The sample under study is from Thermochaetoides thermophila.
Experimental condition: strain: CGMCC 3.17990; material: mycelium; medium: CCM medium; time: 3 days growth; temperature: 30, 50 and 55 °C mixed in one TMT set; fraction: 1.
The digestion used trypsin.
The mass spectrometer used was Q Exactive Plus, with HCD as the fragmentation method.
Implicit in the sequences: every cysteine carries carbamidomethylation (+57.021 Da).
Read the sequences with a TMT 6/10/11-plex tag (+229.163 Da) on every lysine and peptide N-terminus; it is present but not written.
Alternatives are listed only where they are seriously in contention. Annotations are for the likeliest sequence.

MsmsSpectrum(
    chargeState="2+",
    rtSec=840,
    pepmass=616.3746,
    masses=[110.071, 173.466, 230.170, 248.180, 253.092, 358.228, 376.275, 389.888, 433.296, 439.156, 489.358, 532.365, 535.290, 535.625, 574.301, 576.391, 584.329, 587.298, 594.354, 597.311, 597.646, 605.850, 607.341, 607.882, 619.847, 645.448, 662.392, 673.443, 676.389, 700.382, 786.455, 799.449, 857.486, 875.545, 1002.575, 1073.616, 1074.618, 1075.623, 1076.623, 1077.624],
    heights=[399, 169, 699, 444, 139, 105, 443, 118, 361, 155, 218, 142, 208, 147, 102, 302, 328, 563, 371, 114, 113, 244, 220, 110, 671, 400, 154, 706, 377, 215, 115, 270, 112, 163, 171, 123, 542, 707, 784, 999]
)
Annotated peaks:
y1 +K	376.275
y2 +G	433.296
y3 +V	532.365
y4 +L	645.448
b4	587.298
b5 +L	700.382
b6 +V	799.449
intact tag	230.170
Putative IDs:
- GGQDLVGK | confident
Precursor error: +0.7 ppm
Explained intensity: 24%
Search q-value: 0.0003
Order not shown by the fragments: G1-D4